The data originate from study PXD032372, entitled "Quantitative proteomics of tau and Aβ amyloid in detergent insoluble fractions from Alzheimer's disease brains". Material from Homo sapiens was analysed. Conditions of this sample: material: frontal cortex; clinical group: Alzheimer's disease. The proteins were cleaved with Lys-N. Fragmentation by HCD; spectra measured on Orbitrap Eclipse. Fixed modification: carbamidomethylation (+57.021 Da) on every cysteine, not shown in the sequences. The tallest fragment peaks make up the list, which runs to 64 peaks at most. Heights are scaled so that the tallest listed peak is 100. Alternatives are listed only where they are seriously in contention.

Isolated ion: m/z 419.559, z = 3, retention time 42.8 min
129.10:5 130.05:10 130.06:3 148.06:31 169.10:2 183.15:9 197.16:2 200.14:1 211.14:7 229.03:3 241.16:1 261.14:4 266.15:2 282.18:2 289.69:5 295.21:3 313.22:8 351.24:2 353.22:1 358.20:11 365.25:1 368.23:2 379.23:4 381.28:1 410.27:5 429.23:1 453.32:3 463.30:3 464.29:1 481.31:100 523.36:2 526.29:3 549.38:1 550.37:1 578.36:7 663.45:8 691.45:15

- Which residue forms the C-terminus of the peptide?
  E (glutamate).

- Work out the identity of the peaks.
  148.06 = y1 +E | 200.14 = b2 +KA | 313.22 = b3 +L | 410.27 = b4 +P | 523.36 = b5 +I | 130.05 = y1-H2O | 295.21 = b3-H2O | 282.18 = internal-ALP

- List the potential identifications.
  KALPIQSFSHE (fairly high); ALPLKQANCLE (very low)
Different peptides fit this precursor.

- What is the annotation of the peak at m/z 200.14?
  m/z 200.14, ion b2, the first 2 residues (KA), charge 1+.

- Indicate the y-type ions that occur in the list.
  y1.

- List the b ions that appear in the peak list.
  b2, b3, b4 and b5.